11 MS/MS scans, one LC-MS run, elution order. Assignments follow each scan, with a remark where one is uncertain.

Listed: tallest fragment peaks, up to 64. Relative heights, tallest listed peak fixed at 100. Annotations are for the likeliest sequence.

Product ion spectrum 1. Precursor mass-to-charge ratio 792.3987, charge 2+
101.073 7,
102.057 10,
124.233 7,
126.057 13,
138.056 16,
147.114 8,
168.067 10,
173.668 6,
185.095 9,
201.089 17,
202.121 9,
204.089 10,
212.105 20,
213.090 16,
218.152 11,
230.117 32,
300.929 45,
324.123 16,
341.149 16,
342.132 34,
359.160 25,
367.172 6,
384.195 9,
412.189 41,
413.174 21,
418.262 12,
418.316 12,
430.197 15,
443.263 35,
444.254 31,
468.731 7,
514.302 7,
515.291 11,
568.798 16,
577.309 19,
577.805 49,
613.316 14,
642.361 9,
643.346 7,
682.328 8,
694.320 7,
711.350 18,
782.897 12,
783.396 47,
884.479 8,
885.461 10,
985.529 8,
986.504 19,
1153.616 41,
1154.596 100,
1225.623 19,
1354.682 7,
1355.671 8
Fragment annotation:
* 101.073 = a1
* 102.057 = imm. E
* 147.114 = y1
* 201.089 = int EA
* 202.121 = a2
* 212.105 = b2-18
* 213.090 = b2-17
* 218.152 = y2
* 230.117 = b2
* 341.149 = b3-18
* 342.132 = b3-17
* 359.160 = b3
* 412.189 = b4-18
* 413.174 = b4-17
* 430.197 = b4
* 443.263 = y4
* 514.302 = y5
* 568.798 = y11-18(2+)
* 577.805 = y11(2+)
* 613.316 = y12(2+)
* 642.361 = y6
* 783.396 = precursor-18(2+)
* 885.461 = y8
* 986.504 = y9
* 1154.596 = y11
* 1225.623 = y12
* 1354.682 = y13
ID: QTEAPATN[+0.9840]QQAPQAK
Confidence: 0.60
Other candidates: QTEAPATNQQ[+0.9840]APQAK, probability 0.15; QTEAPATNQ[+0.9840]QAPQAK, probability 0.15
The site of the modification is ambiguous.

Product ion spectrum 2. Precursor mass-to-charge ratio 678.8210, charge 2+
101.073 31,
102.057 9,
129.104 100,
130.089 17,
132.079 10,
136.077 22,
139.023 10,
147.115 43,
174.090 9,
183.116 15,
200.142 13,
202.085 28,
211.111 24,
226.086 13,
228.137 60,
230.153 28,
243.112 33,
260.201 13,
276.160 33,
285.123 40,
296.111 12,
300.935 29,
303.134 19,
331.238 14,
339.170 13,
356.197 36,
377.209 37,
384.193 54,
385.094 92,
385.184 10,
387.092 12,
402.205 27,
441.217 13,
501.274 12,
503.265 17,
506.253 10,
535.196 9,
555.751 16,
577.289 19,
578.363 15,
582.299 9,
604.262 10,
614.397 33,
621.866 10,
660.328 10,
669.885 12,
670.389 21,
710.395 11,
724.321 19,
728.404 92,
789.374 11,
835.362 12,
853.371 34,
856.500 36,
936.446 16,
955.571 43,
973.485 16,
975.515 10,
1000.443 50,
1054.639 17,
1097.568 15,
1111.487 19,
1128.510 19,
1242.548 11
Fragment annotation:
* 101.073 = imm. Q
* 102.057 = imm. E
* 200.142 = a2
* 211.111 = b2-17
* 228.137 = b2
* 276.160 = y2
* 339.170 = b3-17
* 356.197 = b3
* 377.209 = y3
* 503.265 = b4
* 506.253 = y4
* 555.751 = y9-18(2+)
* 577.289 = y5
* 660.328 = y6-64
* 724.321 = y6
* 789.374 = y7-64
* 835.362 = y7-18
* 853.371 = y7
* 936.446 = y8-64
* 1000.443 = y8
* 1111.487 = y9-17
* 1128.510 = y9
* 1242.548 = y10
ID: INQFEM[+15.9949]AETKE with an M+1 precursor
Confidence: 0.99

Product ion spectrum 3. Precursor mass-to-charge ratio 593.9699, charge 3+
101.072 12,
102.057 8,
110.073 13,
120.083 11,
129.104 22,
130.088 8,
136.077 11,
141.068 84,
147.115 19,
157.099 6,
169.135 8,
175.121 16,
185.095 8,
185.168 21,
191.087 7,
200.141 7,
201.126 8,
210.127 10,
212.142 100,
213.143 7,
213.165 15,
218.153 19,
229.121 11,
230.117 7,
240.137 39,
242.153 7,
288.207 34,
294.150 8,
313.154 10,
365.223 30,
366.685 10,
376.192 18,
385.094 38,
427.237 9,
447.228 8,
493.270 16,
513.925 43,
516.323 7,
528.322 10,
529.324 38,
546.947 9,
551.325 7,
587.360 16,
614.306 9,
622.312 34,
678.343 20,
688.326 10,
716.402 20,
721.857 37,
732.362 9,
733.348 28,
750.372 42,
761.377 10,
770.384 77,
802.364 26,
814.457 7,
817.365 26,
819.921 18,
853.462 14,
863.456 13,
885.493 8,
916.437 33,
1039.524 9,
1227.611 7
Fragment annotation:
* 101.072 = imm. Q
* 102.057 = imm. E
* 129.104 = y1-18
* 130.088 = y1-17
* 147.115 = y1
* 200.141 = y2-18
* 201.126 = y2-17
* 218.153 = y2
* 366.685 = y7-18(2+)
* 493.270 = y5
* 622.312 = y6
* 688.326 = b6
* 732.362 = y7-18
* 733.348 = y7-17
* 750.372 = y7
* 817.365 = b7
* 863.456 = y8
* 916.437 = b8
ID: SDEKEVEVIQESSTAK with an M+1 precursor
Confidence: 0.99

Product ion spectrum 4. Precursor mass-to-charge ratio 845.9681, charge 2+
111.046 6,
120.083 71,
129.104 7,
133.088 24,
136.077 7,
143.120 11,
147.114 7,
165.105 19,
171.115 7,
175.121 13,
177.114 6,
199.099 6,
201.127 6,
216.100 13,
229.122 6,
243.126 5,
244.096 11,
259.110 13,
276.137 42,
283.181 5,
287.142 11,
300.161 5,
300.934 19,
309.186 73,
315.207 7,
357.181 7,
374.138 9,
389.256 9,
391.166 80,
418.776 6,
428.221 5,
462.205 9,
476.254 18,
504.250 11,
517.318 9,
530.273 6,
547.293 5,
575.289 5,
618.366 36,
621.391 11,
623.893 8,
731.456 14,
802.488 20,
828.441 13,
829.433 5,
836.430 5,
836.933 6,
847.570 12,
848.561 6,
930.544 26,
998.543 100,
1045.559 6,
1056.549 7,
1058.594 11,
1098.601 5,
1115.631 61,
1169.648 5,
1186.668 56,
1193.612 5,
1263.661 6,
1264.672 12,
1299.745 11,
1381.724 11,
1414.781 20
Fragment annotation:
* 120.083 = imm. F
* 175.121 = y1
* 201.127 = int DI-28
* 216.100 = int QD-28
* 229.122 = int DI
* 244.096 = int QD
* 259.110 = b2-17
* 276.137 = b2
* 300.161 = int DIA
* 357.181 = int QDI
* 374.138 = b3-17
* 389.256 = y3
* 391.166 = b3
* 428.221 = int QDIA
* 476.254 = a4
* 504.250 = b4
* 517.318 = y4
* 547.293 = a5
* 575.289 = b5
* 618.366 = y5
* 731.456 = y6
* 802.488 = y7
* 930.544 = y8
* 1098.601 = y10-17
* 1115.631 = y10
* 1169.648 = y11-17
* 1186.668 = y11
* 1299.745 = y12
* 1414.781 = y13
ID: FQDIAGQQAITQTLR with an M+1 precursor
Confidence: 0.99

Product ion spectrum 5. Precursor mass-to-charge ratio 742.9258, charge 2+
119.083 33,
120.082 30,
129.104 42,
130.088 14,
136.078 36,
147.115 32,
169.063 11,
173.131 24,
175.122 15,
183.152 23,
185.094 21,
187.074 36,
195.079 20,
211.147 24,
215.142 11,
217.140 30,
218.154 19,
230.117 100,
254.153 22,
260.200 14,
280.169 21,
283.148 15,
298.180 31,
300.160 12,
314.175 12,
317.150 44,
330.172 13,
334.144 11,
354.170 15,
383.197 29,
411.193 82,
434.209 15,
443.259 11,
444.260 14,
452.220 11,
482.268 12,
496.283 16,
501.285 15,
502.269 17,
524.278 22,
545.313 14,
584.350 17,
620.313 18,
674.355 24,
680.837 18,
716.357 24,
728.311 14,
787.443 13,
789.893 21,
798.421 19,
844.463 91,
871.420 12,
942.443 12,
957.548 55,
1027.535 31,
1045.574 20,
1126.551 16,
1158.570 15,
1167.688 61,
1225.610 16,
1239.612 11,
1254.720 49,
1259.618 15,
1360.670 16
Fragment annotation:
* 175.122 = y1
* 230.117 = b2
* 280.169 = int SPI-18
* 298.180 = int SPI
* 300.160 = int GIE
* 317.150 = b3
* 545.313 = y4
* 584.350 = y10(2+)
* 674.355 = y5
* 787.443 = y6
* 844.463 = y7
* 957.548 = y8
* 1167.688 = y10
* 1254.720 = y11
ID: TQSPIIGIELQER with an M+1 precursor
Confidence: 0.99

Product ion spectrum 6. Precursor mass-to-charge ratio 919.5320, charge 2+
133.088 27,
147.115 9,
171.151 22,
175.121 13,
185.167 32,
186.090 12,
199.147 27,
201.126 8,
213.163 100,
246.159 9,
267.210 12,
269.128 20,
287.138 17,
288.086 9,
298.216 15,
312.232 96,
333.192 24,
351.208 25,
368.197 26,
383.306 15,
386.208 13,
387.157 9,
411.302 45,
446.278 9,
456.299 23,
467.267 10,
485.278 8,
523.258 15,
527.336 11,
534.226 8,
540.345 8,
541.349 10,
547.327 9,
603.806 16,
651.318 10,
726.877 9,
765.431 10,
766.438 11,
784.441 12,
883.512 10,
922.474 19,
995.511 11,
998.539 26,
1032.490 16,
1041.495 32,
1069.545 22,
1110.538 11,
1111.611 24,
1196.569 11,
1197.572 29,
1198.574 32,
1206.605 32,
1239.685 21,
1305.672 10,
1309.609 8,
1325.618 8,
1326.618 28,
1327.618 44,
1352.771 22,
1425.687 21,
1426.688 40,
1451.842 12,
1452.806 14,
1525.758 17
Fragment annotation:
* 175.121 = y1
* 186.090 = b2
* 246.159 = y2
* 269.128 = b3-18
* 287.138 = b3
* 312.232 = int VVL
* 368.197 = b4-18
* 386.208 = b4
* 456.299 = y4
* 467.267 = b5-18
* 485.278 = b5
* 527.336 = y5
* 766.438 = y7-18
* 784.441 = y7
* 883.512 = y8
* 998.539 = y9
* 1239.685 = y11
* 1352.771 = y12
* 1451.842 = y13
ID: GQTVVLQIDVEQAPLAR with an M+1 precursor
Confidence: 0.99

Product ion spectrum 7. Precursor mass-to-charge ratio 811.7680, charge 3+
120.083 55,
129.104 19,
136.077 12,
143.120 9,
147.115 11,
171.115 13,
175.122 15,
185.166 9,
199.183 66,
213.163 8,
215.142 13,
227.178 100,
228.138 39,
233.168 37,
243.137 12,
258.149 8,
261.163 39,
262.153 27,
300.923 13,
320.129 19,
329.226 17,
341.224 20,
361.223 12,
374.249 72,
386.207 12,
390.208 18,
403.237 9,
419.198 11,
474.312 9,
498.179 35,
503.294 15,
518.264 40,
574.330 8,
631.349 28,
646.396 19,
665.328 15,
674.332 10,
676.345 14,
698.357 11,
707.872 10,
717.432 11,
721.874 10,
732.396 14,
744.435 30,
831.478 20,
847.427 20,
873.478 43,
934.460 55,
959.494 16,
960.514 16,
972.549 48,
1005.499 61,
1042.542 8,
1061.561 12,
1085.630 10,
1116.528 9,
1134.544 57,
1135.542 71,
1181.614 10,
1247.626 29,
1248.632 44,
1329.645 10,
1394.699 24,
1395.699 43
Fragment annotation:
* 120.083 = imm. F
* 129.104 = y1-18
* 147.115 = y1
* 258.149 = y2-17
* 320.129 = b3
* 386.207 = y3-17
* 403.237 = y3
* 419.198 = b4
* 518.264 = y4
* 631.349 = y5
* 665.328 = b13-18(2+)
* 674.332 = b13(2+)
* 676.345 = b6
* 721.874 = b14-18(2+)
* 744.435 = y6
* 873.478 = y7
* 959.494 = b9
* 972.549 = y8
* 1042.542 = b10-18
* 1085.630 = y9
* 1329.645 = b13-18
ID: GDFVKEPSVTEGTLVELIDQQK with an M+1 precursor
Confidence: 0.99

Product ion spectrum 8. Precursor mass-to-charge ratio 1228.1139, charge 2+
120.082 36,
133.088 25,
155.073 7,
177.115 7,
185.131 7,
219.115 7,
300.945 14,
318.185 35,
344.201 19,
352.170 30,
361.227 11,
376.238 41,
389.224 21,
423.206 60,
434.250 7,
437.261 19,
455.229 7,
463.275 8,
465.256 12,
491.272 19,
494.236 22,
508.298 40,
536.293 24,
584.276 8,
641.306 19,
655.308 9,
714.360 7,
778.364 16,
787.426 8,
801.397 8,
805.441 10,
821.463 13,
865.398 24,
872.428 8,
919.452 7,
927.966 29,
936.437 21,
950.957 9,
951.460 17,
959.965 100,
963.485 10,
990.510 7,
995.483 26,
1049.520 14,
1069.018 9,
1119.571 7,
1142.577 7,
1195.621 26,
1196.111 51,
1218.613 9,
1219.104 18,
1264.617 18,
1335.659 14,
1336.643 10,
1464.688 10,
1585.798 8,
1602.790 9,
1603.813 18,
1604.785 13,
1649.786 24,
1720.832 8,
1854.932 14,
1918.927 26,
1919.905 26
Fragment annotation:
* 120.082 = imm. F
* 185.131 = int LA
* 219.115 = int FA
* 318.185 = b3
* 352.170 = int GFF
* 423.206 = int GFFA
* 437.261 = a4
* 455.229 = int PTAGQ
* 465.256 = b4
* 494.236 = y4
* 508.298 = a5
* 536.293 = b5
* 584.276 = int PTAGQE
* 641.306 = y5
* 778.364 = y6
* 787.426 = b8-18
* 801.397 = y7-64
* 805.441 = b8
* 865.398 = y7
* 927.966 = y18-64(2+)
* 936.437 = y8
* 950.957 = y18-18(2+)
* 951.460 = y18-17(2+)
* 959.965 = y18(2+)
* 963.485 = y19-64(2+)
* 990.510 = b10
* 995.483 = y19(2+)
* 1049.520 = y9
* 1069.018 = y20(2+)
* 1119.571 = b11
* 1218.613 = precursor-18(2+)
* 1219.104 = precursor-17(2+)
* 1264.617 = y11
* 1335.659 = y12
* 1464.688 = y13
* 1649.786 = y15
* 1720.832 = y16
* 1854.932 = y18-64
* 1918.927 = y18
ID: LGFFAPTAGQEASQLASHFAM[+15.9949]EK with an M+1 precursor
Confidence: 0.99

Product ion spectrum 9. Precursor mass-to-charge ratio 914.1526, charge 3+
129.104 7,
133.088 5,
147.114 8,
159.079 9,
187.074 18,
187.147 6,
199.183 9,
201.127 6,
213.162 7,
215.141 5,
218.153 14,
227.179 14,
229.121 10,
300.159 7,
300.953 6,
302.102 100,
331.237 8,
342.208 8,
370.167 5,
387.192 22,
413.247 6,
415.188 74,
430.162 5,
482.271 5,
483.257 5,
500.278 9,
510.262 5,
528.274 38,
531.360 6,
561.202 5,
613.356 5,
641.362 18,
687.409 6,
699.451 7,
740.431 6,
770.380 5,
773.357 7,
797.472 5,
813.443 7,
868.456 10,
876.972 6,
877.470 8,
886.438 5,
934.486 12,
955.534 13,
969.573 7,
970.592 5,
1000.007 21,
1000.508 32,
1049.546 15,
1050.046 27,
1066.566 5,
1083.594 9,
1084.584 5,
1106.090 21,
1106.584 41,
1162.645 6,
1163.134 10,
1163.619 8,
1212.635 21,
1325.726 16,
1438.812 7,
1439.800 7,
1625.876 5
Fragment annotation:
* 129.104 = y1-18
* 147.114 = y1
* 159.079 = a2
* 187.074 = b2
* 199.183 = int LI-28
* 201.127 = y2-17
* 213.162 = int LV
* 218.153 = y2
* 227.179 = int LI
* 229.121 = int DL
* 300.159 = int ADL
* 302.102 = b3
* 331.237 = y3
* 342.208 = int DLI
* 387.192 = a4
* 413.247 = int ADLI
* 415.188 = b4
* 430.162 = int DQGE
* 500.278 = a5
* 510.262 = b5-18
* 528.274 = b5
* 531.360 = y5
* 641.362 = b6
* 740.431 = b7
* 868.456 = y16-17(2+)
* 876.972 = y16(2+)
* 877.470 = y16(2+) M+1
* 934.486 = y17(2+)
* 955.534 = y9
* 1000.007 = y18(2+)
* 1000.508 = y18(2+) M+1
* 1049.546 = y19(2+)
* 1050.046 = y19(2+) M+1
* 1066.566 = y10-17
* 1083.594 = y10
* 1106.090 = y20(2+)
* 1106.584 = y20(2+) M+1
* 1212.635 = y11
* 1325.726 = y12
* 1438.812 = y13
ID: DADLILVMDQGEIIEQGTHESLLAK with an M+2 precursor
Confidence: 0.99

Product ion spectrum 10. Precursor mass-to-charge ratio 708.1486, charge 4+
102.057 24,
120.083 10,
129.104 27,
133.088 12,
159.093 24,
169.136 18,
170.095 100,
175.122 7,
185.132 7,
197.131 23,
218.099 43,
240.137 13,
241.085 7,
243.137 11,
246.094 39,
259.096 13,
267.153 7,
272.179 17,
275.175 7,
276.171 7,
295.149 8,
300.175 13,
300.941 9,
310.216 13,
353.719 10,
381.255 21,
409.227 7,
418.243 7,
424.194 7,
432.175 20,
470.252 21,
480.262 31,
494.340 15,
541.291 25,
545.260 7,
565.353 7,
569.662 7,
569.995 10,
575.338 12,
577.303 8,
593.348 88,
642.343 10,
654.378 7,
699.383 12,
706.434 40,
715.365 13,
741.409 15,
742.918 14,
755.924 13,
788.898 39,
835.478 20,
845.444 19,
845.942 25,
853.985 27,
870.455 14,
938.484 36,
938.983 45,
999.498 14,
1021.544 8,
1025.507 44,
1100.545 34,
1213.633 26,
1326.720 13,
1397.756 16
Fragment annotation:
* 102.057 = imm. E
* 175.122 = y1
* 276.171 = y2
* 310.216 = int PVI
* 353.719 = b7(2+)
* 381.255 = int PVIA
* 409.227 = b4
* 418.243 = b8(2+)
* 470.252 = y4
* 480.262 = b5
* 494.340 = int PVIAI
* 541.291 = y5
* 565.353 = a6
* 569.662 = y16(3+)
* 569.995 = y16(3+) M+1
* 575.338 = b6-18
* 593.348 = b6
* 654.378 = y6
* 699.383 = y13(2+)
* 706.434 = b7
* 741.409 = y7
* 742.918 = b15-18(2+)
* 755.924 = y14(2+)
* 835.478 = b8
* 853.985 = y16(2+)
* 870.455 = y8
* 999.498 = y9
* 1021.544 = b10
* 1100.545 = y10
* 1213.633 = y11
* 1326.720 = y12
* 1397.756 = y13
ID: HGTIALIEEGTPVIAIITEESIAGHTR with an M+1 precursor
Confidence: 0.99

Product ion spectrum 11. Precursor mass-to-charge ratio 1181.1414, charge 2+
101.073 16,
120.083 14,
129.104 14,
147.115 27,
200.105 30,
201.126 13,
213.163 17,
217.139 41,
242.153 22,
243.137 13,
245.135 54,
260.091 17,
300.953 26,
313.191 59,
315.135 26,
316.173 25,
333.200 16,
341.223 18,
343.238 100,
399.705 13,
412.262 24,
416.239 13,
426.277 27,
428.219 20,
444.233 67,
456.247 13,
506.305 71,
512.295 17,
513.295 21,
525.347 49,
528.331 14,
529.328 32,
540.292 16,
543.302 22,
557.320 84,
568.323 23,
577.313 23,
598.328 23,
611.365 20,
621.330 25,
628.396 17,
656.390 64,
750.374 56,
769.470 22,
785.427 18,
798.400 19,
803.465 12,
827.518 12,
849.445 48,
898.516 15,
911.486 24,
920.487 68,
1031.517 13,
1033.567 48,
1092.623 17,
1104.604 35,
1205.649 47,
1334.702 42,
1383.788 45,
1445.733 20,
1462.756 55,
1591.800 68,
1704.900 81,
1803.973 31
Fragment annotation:
* 101.073 = imm. Q
* 129.104 = y1-18
* 147.115 = y1
* 200.105 = int AQ
* 213.163 = int LV
* 217.139 = a2
* 242.153 = int QL
* 243.137 = int LE
* 245.135 = b2
* 313.191 = int LAQ
* 316.173 = b3
* 341.223 = int QLV
* 343.238 = y3
* 412.262 = int AQLV
* 416.239 = a4
* 426.277 = int LAQL
* 444.233 = b4
* 506.305 = y4
* 540.292 = b5-17
* 557.320 = b5
* 621.330 = y5
* 628.396 = a6
* 656.390 = b6
* 750.374 = y6
* 769.470 = b7
* 849.445 = y7
* 898.516 = b8
* 920.487 = y8
* 1033.567 = y9
* 1104.604 = y10
* 1205.649 = y11
* 1334.702 = y12
* 1445.733 = y13-17
* 1462.756 = y13
* 1591.800 = y14
* 1704.900 = y15
* 1803.973 = y16
ID: MLAQLVLEQETALAVEDYPVK with an M+1 precursor
Confidence: 0.99

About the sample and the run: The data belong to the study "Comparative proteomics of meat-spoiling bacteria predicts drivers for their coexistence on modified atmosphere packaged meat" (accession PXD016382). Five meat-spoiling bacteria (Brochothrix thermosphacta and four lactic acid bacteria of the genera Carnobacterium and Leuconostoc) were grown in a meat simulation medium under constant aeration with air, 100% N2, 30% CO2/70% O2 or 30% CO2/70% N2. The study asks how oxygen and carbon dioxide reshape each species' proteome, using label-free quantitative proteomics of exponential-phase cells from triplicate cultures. Sample conditions: material: bacterial cells; medium: meat simulation medium; time: exponential growth phase. The enzyme used for digestion was trypsin. Instrument: Q Exactive HF-X, HCD.